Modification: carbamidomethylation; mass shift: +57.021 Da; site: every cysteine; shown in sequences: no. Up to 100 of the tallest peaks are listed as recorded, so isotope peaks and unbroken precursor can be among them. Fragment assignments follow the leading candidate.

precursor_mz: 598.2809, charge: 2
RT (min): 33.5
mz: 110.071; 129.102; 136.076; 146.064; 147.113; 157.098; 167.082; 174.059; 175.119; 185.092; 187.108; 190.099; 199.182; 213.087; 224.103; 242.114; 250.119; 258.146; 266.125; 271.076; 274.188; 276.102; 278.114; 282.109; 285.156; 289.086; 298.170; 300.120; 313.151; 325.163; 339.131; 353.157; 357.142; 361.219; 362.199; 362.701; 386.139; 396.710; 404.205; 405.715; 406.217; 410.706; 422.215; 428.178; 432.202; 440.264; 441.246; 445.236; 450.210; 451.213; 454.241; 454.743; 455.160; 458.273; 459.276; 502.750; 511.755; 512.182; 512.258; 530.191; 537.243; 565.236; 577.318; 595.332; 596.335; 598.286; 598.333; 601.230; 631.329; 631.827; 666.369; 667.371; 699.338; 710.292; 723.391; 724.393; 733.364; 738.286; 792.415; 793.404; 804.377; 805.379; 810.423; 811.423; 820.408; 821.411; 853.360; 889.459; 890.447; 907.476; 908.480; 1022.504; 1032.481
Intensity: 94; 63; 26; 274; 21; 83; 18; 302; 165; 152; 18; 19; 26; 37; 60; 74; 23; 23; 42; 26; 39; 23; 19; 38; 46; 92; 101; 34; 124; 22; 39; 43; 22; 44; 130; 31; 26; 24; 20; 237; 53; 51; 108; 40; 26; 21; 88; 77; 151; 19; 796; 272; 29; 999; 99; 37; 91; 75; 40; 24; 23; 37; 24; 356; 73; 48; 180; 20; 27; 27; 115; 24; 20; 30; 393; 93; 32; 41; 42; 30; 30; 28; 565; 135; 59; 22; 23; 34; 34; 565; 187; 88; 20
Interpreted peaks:
m/z 175.119: y1 +R
m/z 274.188: y2 +V
m/z 361.219: y3 +S
m/z 458.273: y4 +P
m/z 595.332: y5 +H
m/z 298.170: y5^2+
m/z 666.369: y6 +A
m/z 723.391: y7 +G
m/z 362.199: y7^2+
m/z 810.423: y8 +S
m/z 405.715: y8^2+
m/z 907.476: y9 +P
m/z 454.241: y9^2+
m/z 1022.504: y10 +D
m/z 511.755: y10^2+
m/z 174.059: b1 +(ac)-M
m/z 289.086: b2 +D
m/z 386.139: b3 +P
m/z 530.191: b5 +SG
m/z 601.230: b6 +A
m/z 738.286: b7 +H
m/z 440.264: y4-H2O
m/z 441.246: y4-NH3
m/z 577.318: y5-H2O
m/z 792.415: y8-H2O
m/z 793.404: y8-NH3
m/z 396.710: y8-H2O^2+
m/z 889.459: y9-H2O
m/z 890.447: y9-NH3
m/z 445.236: y9-H2O^2+
m/z 502.750: y10-H2O^2+
m/z 271.076: b2-H2O
m/z 455.160: b4-H2O
m/z 512.182: b5-H2O
m/z 146.064: a1
m/z 710.292: a7
m/z 157.098: internal PS-CO
m/z 167.082: internal PS-H2O
m/z 185.092: internal PS
m/z 187.108: internal SV
m/z 213.087: internal DP
m/z 224.103: internal PSG-H2O
m/z 242.114: internal PSG
m/z 266.125: internal GAH
m/z 282.109: internal DPS-H2O
m/z 300.120: internal DPS
m/z 313.151: internal PSGA
m/z 353.157: internal SGAH
m/z 357.142: internal DPSG
m/z 450.210: internal PSGAH
m/z 110.071: H immonium
m/z 362.701: y7^2+ 13C
m/z 406.217: y8^2+ 13C
m/z 451.213: internal PSGAH 13C
m/z 454.743: y9^2+ 13C
m/z 459.276: y4 13C
m/z 512.258: y10^2+ 13C
m/z 596.335: y5 13C
m/z 667.371: y6 13C
m/z 724.393: y7 13C
m/z 811.423: y8 13C
m/z 908.480: y9 13C
What it could be:
* (ac)-MDPSGAHPSVR - almost certain
PTMs: acetylation on the N-terminus | Intensity explained: 87% | Bond coverage: 10 of 10

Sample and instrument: Sample origin: Homo sapiens. Sample details: clinical group: histologically normal; time: adult; material: testis; extract: basic reversed-phase peptide fractionation; method: basic reversed-phase fractionation, LTQ Orbitrap Elite; fraction: 21. How were the ions fragmented? By HCD.